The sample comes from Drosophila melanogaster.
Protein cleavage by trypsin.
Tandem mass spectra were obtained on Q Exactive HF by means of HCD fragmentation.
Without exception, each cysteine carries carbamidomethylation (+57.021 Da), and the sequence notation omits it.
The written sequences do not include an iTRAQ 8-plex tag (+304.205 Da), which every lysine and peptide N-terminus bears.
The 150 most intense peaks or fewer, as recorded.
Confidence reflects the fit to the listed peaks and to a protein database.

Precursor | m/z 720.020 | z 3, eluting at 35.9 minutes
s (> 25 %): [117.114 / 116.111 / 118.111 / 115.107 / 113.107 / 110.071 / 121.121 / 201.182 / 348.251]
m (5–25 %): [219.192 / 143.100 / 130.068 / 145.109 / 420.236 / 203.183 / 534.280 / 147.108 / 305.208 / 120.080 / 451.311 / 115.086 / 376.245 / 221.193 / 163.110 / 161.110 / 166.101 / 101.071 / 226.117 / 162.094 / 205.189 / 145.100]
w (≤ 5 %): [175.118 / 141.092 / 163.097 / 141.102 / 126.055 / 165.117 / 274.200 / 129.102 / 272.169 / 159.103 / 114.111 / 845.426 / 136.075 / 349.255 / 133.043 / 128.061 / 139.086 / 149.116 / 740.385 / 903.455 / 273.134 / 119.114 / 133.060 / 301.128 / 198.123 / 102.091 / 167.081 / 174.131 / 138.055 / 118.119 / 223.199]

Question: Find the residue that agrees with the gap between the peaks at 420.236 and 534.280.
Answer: Observed 114.044, residue mass 114.043, matched to asparagine (N).

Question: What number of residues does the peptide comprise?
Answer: Its length is 12 residues.

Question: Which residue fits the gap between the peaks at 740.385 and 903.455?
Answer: A gap of 163.070 fits tyrosine (Y), residue mass 163.063.

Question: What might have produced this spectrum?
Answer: DNPVDCIHYCEK [0.99]

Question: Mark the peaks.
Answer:
| m/z | ion |
|---|---|
| 451.311 | y1 |
| 740.385 | y3 |
| 903.455 | y4 |
| 420.236 | b1 |
| 534.280 | b2 |
| 845.426 | b5 |
| 110.071 | immonium H |
| 133.043 | immonium C(cam) |
| 136.075 | immonium Y |
| 113.107 | tag reporter |
| 114.111 | tag reporter |
| 115.107 | tag reporter |
| 116.111 | tag reporter |
| 117.114 | tag reporter |
| 118.111 | tag reporter |
| 118.119 | tag reporter |
| 119.114 | tag reporter |
| 121.121 | tag reporter |

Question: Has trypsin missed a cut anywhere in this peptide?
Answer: It has none.